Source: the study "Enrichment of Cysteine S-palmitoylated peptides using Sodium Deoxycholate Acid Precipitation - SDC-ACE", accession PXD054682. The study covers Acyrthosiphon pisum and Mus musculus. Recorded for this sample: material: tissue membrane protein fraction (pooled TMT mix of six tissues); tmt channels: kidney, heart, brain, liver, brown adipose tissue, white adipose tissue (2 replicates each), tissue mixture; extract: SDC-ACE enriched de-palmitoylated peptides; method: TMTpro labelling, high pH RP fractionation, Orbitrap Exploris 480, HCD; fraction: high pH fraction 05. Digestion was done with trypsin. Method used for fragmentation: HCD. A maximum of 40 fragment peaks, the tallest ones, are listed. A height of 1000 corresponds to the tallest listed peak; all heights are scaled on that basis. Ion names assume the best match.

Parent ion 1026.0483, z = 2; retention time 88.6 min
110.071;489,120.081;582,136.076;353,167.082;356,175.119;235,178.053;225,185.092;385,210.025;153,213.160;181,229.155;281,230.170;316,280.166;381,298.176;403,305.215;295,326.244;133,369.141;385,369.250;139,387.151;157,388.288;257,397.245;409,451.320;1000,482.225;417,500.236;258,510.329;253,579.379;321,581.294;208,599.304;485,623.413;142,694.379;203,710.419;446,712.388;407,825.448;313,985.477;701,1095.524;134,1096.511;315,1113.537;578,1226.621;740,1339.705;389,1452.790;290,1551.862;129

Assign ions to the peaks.
* 451.320 = y1+ +K[TMTpro]
* 579.379 = y2+ +Q
* 710.419 = y3+ +M
* 825.448 = y4+ +D
* 985.477 = y5+ +C[Carbamidomethyl]
* 1113.537 = y6+ +Q
* 1339.705 = y8+ +LL
* 1452.790 = y9+ +L
* 1551.862 = y10+ +V
* 387.151 = b4+
* 500.236 = b5+ +I
* 599.304 = b6+ +V
* 712.388 = b7+ +L
* 1095.524 = y6-H2O+
* 1096.511 = y6-NH3+
* 369.141 = b4-H2O+
* 482.225 = b5-H2O+
* 581.294 = b6-H2O+
* 694.379 = b7-H2O+
* 167.082 = int(PS-H2O)
* 185.092 = int(PS)
* 213.160 = int(IV)
* 280.166 = int(PSI-H2O)
* 298.176 = int(PSI)
* 326.244 = int(IVL)
* 397.245 = int(PSIV)
* 510.329 = int(PSIVL)
* 623.413 = int(PSIVLL)
* 305.215 = cleaved tag

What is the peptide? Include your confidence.
SDPSIVLLLQC[Carbamidomethyl]DMQK[TMTpro]
Confidence: 0.99